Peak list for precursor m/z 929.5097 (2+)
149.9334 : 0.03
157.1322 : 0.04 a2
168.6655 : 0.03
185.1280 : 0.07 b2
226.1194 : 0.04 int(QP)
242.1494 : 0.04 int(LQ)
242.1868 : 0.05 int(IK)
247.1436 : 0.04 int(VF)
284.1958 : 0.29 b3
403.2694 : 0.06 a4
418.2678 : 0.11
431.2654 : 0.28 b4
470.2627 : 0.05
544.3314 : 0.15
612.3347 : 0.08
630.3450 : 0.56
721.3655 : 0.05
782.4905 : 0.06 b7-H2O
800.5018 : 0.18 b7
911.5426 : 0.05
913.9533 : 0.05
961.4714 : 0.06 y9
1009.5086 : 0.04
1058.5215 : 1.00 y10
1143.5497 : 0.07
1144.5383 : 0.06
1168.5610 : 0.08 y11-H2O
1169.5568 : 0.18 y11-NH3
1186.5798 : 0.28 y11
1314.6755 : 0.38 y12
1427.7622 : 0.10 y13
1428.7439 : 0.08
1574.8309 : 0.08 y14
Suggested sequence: AIVFIKQPSSQDALQGR
Probability correct: 90%
Mods: none
Formula: C82H136N24O25
Theoretical neutral mass: 1857.0108 Da
Error: -3.2 ppm
Bonds covered: 7 of 16
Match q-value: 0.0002
Protein: Inactive tyrosine-protein kinase 7 (PTK7, Q13308)
Neutral mass: 1857.005 Da

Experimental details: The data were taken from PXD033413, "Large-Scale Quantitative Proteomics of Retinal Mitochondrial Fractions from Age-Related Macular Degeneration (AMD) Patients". Species: Homo sapiens. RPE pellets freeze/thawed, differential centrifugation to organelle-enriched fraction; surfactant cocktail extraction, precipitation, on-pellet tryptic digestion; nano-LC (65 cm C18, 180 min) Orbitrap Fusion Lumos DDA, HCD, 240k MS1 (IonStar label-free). Enzymatic digestion was performed using trypsin. Mass spectrometer: Orbitrap Fusion Lumos.